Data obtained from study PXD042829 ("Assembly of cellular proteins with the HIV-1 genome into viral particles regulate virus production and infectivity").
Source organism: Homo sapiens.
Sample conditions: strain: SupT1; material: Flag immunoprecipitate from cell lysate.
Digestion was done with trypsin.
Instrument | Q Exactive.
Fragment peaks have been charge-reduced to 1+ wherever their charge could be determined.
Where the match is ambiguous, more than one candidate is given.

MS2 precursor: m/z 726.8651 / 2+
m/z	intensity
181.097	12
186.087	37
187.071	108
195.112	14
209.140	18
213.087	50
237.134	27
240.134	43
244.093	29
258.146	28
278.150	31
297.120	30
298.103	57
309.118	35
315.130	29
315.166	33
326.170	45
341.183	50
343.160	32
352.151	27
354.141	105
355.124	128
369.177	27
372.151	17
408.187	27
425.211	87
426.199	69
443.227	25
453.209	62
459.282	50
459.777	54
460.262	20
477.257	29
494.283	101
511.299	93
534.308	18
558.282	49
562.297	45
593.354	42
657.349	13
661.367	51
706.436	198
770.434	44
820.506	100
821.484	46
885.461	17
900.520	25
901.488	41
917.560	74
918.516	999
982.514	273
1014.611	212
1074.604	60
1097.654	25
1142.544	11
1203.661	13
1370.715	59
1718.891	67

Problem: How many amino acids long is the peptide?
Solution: 13 residues.

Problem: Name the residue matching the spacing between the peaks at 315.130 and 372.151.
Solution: The gap is 57.021, which matches glycine (G), residue mass 57.021.

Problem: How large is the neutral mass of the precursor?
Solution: Subtract 1.00728 from the m/z and multiply the result by 2: 1451.716 Da.

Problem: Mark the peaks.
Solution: 918.516 y8-CH4SO+; 982.514 y8+; 706.436 y6-CH4SO+; 355.124 b4-NH3+; 354.141 b4-H2O+; 494.283 y4-CH4SO+; 453.209 b5-H2O+; 1074.604 y10-CH4SO+; 298.103 b3-NH3+; 661.367 int(PDLVHV); 558.282 y4+; 326.170 int(PDL); 562.297 int(PDLVH); 770.434 y6+; 593.354 y5-CH4SO+; 186.087 b2+; 343.160 int(GEGV); 297.120 b3-H2O+; 244.093 int(GEG); 315.130 b3+; 369.177 int(GVPD); 372.151 b4+; 885.461 y7+; 657.349 y5+

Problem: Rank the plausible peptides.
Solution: QGEGVPDLVHVM(+15.99)R
Confidence: 0.99

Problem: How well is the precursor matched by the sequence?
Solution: The error is -2.4 ppm, given a calculated m/z of 726.8668.

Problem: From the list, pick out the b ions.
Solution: b2, b3 and b4.

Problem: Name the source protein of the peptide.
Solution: Protein phosphatase 1A (PPM1A, P35813), residues 323 to 335.